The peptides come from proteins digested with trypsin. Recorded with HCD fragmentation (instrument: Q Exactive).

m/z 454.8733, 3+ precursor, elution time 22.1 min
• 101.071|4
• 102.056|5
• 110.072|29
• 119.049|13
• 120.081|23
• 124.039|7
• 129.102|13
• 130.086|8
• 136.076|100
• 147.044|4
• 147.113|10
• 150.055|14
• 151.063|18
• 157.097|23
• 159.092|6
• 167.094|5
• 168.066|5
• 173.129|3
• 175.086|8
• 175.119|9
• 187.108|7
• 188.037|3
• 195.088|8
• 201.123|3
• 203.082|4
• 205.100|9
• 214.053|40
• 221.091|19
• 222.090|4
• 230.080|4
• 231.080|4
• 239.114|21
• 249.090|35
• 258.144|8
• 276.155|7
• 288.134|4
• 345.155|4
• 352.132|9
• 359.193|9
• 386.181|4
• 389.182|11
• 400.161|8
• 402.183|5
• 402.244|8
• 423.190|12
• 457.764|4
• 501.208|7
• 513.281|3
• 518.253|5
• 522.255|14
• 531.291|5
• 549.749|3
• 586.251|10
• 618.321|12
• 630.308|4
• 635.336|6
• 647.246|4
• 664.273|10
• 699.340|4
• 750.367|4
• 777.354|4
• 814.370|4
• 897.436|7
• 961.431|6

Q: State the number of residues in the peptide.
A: The peptide is 10 residues long.

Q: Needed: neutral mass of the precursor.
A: With 1.00728 as the proton mass, (m/z − 1.00728) × 3 = 1361.598 Da.

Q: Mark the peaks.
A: immonium Y = 136.076 | immonium H = 110.072 | immonium F = 120.081 | y(4)-64 = 522.255 | y(1)-18 = 129.102 | y(3) = 423.190 | b(6)^2+ = 389.182 | b(5) = 664.273 | y(1) = 147.113 | y(4) = 586.251 | y(3)-64 = 359.193 | y(2)-18 = 258.144 | int(HFD) = 400.161 | y(1)-17 = 130.086 | y(7)-64 = 897.436 | int(THFD) = 501.208 | y(2) = 276.155 | y(5)-64 = 635.336 | y(7) = 961.431 | immonium E = 102.056 | b(3) = 402.183 | y(6)-64 = 750.367 | y(6) = 814.370 | int(THF) = 386.181 | y(5) = 699.340 | b(6) = 777.354 | y(8)^2+ = 549.749

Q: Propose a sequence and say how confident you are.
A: YTHFDLYM[+15.9949]EK, 0.99

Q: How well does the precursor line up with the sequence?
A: Compared with the calculated m/z (454.8727), the error amounts to +1.4 ppm.